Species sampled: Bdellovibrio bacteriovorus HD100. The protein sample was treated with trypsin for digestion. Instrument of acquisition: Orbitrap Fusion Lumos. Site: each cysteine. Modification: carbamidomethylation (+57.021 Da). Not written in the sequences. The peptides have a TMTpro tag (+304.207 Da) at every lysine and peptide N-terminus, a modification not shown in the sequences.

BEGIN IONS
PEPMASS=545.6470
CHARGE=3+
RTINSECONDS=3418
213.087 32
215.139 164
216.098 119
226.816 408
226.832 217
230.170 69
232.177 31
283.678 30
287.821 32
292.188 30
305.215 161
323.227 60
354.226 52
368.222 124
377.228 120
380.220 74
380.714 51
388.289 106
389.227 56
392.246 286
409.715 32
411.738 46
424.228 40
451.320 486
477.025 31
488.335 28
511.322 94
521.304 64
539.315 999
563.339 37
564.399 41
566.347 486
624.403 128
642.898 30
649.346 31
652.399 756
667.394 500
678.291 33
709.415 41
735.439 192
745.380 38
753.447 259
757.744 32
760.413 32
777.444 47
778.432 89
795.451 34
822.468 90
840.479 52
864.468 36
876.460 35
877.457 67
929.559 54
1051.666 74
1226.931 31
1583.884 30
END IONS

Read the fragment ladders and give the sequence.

The precursor appears at m/z 545.6470 with charge 3+; its neutral mass is 1633.919 Da.

y-ion ladder, read starting at the C-terminus, from H2O plus a proton (19.018):
y1 451.320: +432.302 = K(+304.21)
y2 566.347: +115.027 = D
y3 667.394: +101.047 = T
y4 795.451: +128.057 = Q
Interval from the last y ion to the full peptide (MH+): 839.48 = residues left unassigned

The b series goes from the N-terminus, and its starting value is a proton (1.007):
b1 392.246: +391.239 = S with the terminal +304.21
b2 539.315: +147.069 = F
b3 652.399: +113.084 = L/I
b4 753.447: +101.048 = T
b5 840.479: +87.032 = S

The spectrum matches SFITSQTDK, whose calculated mass is 1633.917 Da. These steps cannot tell L from I.

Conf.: high, 99%
Peak assignments:
int IT: 215.139
int SQ: 216.098
y2++: 283.678
whole tag: 305.215
y4-H2O++: 389.227
b1+: 392.246
y1+: 451.320
a2+: 511.322
b2-H2O+: 521.304
b2+: 539.315
y2+: 566.347
a3+: 624.403
b3+: 652.399
y3+: 667.394
b4-H2O+: 735.439
b4+: 753.447
y4-H2O+: 777.444
y4-NH3+: 778.432
y4+: 795.451
b5-H2O+: 822.468
b5+: 840.479
y5-H2O+: 864.468